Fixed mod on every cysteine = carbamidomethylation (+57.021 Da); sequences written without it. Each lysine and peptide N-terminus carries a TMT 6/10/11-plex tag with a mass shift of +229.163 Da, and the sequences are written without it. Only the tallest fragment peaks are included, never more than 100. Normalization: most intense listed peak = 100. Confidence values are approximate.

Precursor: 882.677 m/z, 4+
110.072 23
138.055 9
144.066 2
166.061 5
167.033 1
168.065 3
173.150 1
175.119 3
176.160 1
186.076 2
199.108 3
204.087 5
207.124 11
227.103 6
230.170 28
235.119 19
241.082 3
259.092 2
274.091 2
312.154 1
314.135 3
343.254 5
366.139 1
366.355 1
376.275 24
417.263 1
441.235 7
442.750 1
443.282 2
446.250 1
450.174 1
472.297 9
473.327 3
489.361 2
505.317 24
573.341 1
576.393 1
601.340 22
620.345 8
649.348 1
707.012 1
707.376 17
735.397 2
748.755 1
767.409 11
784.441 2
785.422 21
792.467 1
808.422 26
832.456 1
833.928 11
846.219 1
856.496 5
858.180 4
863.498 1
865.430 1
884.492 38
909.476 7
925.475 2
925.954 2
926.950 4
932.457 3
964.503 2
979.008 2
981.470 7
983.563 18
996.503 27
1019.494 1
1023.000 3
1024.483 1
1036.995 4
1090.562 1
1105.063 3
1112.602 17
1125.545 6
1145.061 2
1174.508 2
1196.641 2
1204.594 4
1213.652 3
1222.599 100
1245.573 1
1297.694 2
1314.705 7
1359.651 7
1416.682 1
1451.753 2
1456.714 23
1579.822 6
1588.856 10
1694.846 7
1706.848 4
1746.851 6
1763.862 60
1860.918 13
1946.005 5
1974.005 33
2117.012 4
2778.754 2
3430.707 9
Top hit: IEEPSVVETTHQDS[+79.9663]PLPHPESTTSDEK (confidence 0.99)
Intensity explained: 81%; Protein: Cyclic AMP-dependent transcription factor ATF-2 (ATF2, P15336); Stretches of unproven order: P4-S5, P15-L16
Interpreted peaks: y(1) 376.28 | y(2) 505.32 | y(3) 620.35 | y(4) 707.38 | y(5) 808.42 | y(6) 909.48 | y(7) 996.50 | y(8) 1125.55 | y(9) 1222.60 | y(10) 1359.65 | y(11) 1456.71 | y(13)²⁺ 833.93 | b(1) 343.25 | b(2) 472.30 | b(3) 601.34 | b(5) 785.42 | b(6) 884.49 | b(7) 983.56 | b(8) 1112.60 | b(9) 1213.65 | b(10) 1314.71 | b(11) 1451.75 | b(12) 1579.82 | b(13) 1694.85 | y(9)-H2O 1204.59 | y(15)-H3PO4²⁺ 925.95 | b(5)-H2O 767.41 | b(14)-H3PO4 1763.86 | b(15)-H3PO4 1860.92 | b(16)-H3PO4 1974.01 | a(3) 573.34 | a(6) 856.50 | precursor-H3PO4⁴⁺ 858.18 | internal EP-CO 199.11 | internal PH-CO 207.12 | internal EP 227.10 | internal PH 235.12 | internal EE-H2O 241.08 | internal EE 259.09 | internal EPS 314.14 | immonium H 110.07 | cleaved tag 230.17

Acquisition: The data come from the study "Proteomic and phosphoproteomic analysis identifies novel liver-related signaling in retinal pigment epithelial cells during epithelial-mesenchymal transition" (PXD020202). Species sampled: Homo sapiens. Sample conditions: strain: hiPSC-derived retinal pigment epithelium (from IMR-90 fibroblast iPSCs); material: cells. Cleavage enzyme: trypsin. Note that the instrument was Q Exactive. Where isotope peaks gave a fragment's charge, it was converted to its singly charged m/z.